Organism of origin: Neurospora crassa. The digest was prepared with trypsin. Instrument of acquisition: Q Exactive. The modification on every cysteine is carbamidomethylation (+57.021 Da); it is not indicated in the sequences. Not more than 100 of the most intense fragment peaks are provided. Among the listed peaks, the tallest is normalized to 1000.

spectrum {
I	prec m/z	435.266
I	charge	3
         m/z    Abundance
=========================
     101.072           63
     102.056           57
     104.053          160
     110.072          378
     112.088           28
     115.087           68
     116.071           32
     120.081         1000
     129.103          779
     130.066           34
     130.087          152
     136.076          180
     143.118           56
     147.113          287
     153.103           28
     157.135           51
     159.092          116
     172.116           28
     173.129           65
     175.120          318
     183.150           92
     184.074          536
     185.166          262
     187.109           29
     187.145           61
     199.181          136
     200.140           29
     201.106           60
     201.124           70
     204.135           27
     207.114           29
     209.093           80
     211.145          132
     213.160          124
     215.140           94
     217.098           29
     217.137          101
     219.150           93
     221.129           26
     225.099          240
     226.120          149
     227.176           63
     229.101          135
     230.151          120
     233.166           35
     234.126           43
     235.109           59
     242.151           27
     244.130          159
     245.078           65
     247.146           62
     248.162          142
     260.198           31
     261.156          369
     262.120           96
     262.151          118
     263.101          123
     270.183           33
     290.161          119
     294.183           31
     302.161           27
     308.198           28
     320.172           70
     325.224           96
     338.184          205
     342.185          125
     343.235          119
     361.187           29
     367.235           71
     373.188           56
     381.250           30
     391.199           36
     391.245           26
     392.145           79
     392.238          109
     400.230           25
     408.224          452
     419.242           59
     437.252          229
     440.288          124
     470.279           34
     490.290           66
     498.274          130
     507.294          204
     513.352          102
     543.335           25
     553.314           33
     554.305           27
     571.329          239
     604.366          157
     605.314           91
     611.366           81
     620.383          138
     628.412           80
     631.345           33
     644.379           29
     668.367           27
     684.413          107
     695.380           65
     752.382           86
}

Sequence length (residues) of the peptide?
The peptide is 11 residues long.

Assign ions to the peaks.
- 120.081: imm(F)
- 129.103: y1-H2O
- 408.224: y3
- 261.156: y2
- 147.113: y1
- 571.329: b5
- 507.294: y4
- 104.053: imm(M)
- 244.130: y2-NH3
- 130.087: y1-NH3
- 620.383: y5
- 342.185: internal LPM
- 440.288: b4
- 230.151: b2
- 343.235: b3
- 684.413: b6
- 325.224: b3-H2O
- 367.235: y6^2+
- 391.199: y3-NH3
- 470.279: internal KLPM
- 553.314: b5-H2O
- 361.187: internal VFN
- 554.305: b5-NH3
- 543.335: a5

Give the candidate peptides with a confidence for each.
TKLPMILVFNK
Match confidence: almost certain, 99%

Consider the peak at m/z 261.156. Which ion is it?
m/z 261.156 is y2: the last 2 residues (NK), charge 1+.